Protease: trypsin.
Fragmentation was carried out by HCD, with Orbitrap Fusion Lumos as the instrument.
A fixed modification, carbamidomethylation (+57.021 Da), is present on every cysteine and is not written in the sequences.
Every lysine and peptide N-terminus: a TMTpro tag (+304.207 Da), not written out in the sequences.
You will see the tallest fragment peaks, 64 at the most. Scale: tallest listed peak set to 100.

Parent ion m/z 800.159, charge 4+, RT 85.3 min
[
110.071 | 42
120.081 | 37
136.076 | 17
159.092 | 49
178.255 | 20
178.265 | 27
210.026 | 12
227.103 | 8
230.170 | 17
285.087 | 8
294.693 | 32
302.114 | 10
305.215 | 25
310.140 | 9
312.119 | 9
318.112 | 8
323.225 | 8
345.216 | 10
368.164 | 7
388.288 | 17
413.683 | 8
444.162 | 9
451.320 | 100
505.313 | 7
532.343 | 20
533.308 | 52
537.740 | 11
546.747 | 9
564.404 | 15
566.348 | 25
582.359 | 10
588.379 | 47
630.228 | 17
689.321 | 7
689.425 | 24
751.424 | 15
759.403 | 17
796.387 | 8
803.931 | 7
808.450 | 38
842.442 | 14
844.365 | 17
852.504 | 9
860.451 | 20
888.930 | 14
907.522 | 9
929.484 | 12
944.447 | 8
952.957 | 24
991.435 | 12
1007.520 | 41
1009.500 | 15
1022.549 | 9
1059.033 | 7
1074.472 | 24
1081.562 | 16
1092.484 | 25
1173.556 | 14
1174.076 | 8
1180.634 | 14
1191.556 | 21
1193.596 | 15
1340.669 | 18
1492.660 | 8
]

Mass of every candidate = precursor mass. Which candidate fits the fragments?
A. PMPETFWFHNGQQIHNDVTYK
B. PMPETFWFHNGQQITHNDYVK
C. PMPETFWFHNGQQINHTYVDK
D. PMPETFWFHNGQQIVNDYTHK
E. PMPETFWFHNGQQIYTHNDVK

D, i.e. PMPETFWFHNGQQIVNDYTHK.

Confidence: almost certain, 99%
Peak assignments: 110.071 is imm(H), 120.081 is imm(F), 136.076 is imm(Y), 159.092 is imm(W), 227.103 is internal PE, 294.693 is y2^2, 305.215 is whole tag, 345.216 is y3^2, 451.320 is y1, 505.313 is a2, 533.308 is b2, 588.379 is y2, 689.425 is y3, 759.403 is b4, 796.387 is b10^2, 803.931 is y11^2, 842.442 is b5-H2O, 860.451 is b5, 888.930 is b12^2, 929.484 is y13^2, 944.447 is b13-NH3^2, 952.957 is b13^2, 1007.520 is b6, 1009.500 is b14^2, 1059.033 is b15^2, 1081.562 is y6, 1180.634 is y7, 1193.596 is b7, 1340.669 is b8